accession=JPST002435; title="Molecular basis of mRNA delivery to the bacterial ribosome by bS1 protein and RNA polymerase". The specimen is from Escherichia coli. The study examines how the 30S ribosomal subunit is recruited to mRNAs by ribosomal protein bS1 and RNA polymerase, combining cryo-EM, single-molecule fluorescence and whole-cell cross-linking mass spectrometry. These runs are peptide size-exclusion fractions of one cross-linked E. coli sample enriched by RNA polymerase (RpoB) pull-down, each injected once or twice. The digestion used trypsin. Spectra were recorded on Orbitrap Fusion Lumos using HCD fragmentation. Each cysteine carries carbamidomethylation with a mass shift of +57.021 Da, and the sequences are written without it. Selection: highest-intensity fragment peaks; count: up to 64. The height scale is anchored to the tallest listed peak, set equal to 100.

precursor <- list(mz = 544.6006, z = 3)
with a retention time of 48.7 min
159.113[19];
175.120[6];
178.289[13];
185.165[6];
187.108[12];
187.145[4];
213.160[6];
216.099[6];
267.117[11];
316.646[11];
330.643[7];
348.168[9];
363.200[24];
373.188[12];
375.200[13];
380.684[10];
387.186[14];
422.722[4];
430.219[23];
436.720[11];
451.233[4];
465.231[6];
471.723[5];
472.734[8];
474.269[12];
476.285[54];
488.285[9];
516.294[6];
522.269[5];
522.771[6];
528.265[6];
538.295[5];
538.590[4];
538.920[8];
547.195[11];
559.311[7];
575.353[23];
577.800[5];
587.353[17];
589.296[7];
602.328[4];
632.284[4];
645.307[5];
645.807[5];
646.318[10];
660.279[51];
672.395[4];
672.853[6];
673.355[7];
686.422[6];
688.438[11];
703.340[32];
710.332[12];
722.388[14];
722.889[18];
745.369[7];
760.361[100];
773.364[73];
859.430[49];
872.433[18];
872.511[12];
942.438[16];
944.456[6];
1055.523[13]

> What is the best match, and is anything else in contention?
#1 DRDCLIVGGGDVAER	high, 99%

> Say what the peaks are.
y1 = 175.120 | y3 = 375.200 | y4 = 474.269 | y5 = 589.296 | y6 = 646.318 | y7 = 703.340 | y8 = 760.361 | y8^2+ = 380.684 | y9 = 859.430 | y9^2+ = 430.219 | b4 = 547.195 | b5 = 660.279 | b5^2+ = 330.643 | b6 = 773.364 | b6^2+ = 387.186 | b7 = 872.433 | b7^2+ = 436.720 | b8^2+ = 465.231 | a5 = 632.284 | a6 = 745.369 | prec-NH3^3+ = 538.920 | internal-IV-CO = 185.165 | internal-IV = 213.160
Likely co-fragmented peptide: EAHHIVGEAVVEAIR (3+, m/z 543.96): y4 = 488.285 | y5 = 587.353 | y6 = 686.422 | b9 = 944.456